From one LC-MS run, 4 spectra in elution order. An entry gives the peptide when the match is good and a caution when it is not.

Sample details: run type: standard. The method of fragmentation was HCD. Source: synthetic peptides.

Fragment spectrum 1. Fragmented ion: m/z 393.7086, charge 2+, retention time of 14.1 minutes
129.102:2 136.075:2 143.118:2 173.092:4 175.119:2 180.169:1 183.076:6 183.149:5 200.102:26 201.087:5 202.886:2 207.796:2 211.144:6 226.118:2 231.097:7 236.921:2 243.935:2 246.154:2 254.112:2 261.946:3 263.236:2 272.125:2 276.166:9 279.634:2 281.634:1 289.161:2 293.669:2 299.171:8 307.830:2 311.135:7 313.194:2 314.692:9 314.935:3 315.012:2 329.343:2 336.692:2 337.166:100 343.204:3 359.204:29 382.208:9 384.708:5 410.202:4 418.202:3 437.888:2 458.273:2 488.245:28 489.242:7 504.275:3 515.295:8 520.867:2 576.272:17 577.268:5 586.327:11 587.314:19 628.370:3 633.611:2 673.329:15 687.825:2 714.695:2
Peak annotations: 175.119 = y(1) +R; 246.154 = y(2) +A; 489.242 = y(4) +QD; 576.272 = y(5) +S; 673.329 = y(6) +P; 337.166 = y(6)²⁺; 211.144 = b(2) +LP; 279.634 = y(5)-H2O²⁺; 183.149 = a(2); 384.708 = prec-H2O²⁺
Sequences that fit: {"LPSQDAR": "95%"}
PTMs: none
Formula: C32H55N11O12
Error: -0.7 ppm
Neutral mass: 785.403 Da
Residues whose order the peaks leave open: Q4-D5

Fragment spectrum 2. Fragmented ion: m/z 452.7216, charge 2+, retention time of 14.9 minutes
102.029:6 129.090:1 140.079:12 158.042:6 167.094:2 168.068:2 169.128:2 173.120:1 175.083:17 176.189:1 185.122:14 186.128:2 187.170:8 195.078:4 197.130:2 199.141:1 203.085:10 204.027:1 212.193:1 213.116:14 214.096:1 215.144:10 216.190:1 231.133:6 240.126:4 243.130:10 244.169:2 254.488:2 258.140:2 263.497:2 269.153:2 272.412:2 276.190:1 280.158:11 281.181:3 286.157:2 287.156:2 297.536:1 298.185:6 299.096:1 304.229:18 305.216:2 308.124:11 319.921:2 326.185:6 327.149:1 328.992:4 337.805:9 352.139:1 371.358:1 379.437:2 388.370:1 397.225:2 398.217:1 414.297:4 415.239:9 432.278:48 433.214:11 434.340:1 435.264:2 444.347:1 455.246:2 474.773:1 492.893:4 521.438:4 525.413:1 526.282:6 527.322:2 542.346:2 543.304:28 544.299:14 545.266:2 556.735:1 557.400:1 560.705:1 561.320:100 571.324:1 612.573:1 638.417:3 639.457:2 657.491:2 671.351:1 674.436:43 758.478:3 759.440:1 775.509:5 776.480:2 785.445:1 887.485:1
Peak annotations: nothing assigned
Sequences that fit: {"ETIEQER": "60%", "other": "40%"}
Neutral mass: 903.429 Da

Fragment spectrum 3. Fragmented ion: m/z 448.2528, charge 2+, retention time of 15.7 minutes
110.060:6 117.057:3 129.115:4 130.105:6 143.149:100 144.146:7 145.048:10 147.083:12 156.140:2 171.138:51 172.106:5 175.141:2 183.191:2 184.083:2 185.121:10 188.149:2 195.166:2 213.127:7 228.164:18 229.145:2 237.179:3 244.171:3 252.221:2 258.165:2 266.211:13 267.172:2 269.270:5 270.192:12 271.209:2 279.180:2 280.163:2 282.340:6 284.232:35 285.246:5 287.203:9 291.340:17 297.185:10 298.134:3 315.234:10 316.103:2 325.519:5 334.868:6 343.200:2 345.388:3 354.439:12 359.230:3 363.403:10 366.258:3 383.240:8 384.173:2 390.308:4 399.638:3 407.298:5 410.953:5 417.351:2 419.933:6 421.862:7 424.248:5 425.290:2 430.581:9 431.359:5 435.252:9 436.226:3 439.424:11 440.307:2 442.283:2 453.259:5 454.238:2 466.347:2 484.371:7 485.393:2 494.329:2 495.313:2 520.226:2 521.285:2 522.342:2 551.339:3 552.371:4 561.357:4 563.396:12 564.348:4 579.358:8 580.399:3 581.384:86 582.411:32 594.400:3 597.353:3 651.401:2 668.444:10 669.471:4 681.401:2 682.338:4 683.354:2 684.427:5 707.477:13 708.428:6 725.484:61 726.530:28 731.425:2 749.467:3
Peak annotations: 383.240 = y(3) +VHK
Sequences that fit: {"GLGSPTVHK": "60%", "other": "40%"}
Neutral mass: 894.491 Da

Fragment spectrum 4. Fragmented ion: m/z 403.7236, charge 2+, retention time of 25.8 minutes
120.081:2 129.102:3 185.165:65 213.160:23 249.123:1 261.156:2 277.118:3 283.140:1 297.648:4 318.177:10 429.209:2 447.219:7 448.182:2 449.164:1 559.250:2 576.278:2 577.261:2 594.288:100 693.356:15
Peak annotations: 261.156 = y(2) +NK; 318.177 = y(3) +G; 447.219 = y(4) +E; 594.288 = y(5) +F; 297.648 = y(5)²⁺; 693.356 = y(6) +V; 213.160 = b(2) +LV; 129.102 = y(1)-H2O; 429.209 = y(4)-H2O; 576.278 = y(5)-H2O; 577.261 = y(5)-NH3; 185.165 = a(2); 249.123 = internal FE-CO; 277.118 = internal FE; 448.182 = internal FEGN; 120.081 = imm. F
Sequences that fit: {"LVFEGNK": "99%"}
PTMs: none
Formula: C37H59N9O11
Error: -0.9 ppm
Neutral mass: 805.433 Da
Residues whose order the peaks leave open: N6-K7